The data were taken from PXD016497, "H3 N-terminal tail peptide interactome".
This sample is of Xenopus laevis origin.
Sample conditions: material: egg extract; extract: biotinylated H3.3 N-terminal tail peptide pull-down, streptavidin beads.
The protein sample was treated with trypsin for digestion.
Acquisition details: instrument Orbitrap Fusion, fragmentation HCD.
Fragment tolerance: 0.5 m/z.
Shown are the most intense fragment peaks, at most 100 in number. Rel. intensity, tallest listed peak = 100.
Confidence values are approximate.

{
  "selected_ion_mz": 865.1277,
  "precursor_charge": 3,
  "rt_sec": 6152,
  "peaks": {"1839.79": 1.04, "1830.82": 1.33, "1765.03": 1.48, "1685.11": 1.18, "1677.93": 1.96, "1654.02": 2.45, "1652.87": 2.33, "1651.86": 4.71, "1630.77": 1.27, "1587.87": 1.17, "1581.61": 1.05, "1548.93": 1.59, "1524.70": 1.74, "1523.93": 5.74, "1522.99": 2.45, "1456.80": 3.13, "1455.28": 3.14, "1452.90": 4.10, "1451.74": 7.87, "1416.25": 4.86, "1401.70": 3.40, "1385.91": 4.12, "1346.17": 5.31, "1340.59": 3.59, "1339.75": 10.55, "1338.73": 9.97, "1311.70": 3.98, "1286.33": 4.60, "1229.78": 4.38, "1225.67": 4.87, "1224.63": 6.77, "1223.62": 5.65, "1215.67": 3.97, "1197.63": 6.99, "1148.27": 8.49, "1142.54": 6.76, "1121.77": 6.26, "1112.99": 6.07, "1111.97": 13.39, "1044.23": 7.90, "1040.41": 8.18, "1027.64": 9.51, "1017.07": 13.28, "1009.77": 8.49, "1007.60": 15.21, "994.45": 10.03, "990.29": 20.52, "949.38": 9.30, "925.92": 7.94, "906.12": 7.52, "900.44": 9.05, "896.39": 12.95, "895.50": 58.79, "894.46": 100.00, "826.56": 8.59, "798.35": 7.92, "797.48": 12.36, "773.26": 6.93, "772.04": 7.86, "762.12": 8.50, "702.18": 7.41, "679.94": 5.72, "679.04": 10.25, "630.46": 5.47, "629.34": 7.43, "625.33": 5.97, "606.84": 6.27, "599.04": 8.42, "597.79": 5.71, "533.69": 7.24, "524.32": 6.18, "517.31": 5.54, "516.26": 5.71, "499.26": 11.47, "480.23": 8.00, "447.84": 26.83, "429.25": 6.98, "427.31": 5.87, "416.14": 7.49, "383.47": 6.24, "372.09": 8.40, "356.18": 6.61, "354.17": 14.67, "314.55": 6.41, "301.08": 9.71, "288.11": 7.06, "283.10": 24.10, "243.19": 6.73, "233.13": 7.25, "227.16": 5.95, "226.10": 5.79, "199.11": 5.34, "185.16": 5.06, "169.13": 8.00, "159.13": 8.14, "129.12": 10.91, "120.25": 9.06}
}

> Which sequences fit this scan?
EGNASGVTLLEALDCIIPPQRPTAK
Confidence: firm

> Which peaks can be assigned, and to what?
{"y4": 416.14, "y7": 797.48, "y8": 894.46, "y8^2+": 447.84, "y9": 1007.60, "y12": 1338.73, "y13": 1451.74, "y14": 1522.99, "y14^2+": 762.12, "y15": 1651.86, "y15^2+": 826.56, "y16": 1765.03, "y18^2+": 990.29, "y21^2+": 1111.97, "b3": 301.08, "b4": 372.09, "b6": 516.26, "b12": 1142.54, "y1-18": 129.12, "b2-18": 169.13, "b3-18": 283.10, "b4-18": 354.17, "b6-17": 499.26, "a2": 159.13, "y7 13C": 798.35, "y8 13C": 895.50, "y13 13C": 1452.90, "y15 13C": 1652.87}

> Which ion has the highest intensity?
The peak at m/z 894.46 is assigned to y8, which represents the last 8 residues (PPQRPTAK), charge 1+.

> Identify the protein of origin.
Elongation factor 1-alpha, oocyte form (eef1ao, P17507), residues 220 to 244.

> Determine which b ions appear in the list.
b3, b4, b6 and b12.

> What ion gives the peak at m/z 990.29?
What appears at m/z 990.29 is y18^2+, namely the last 18 residues (TLLEALDCIIPPQRPTAK), charge 2+.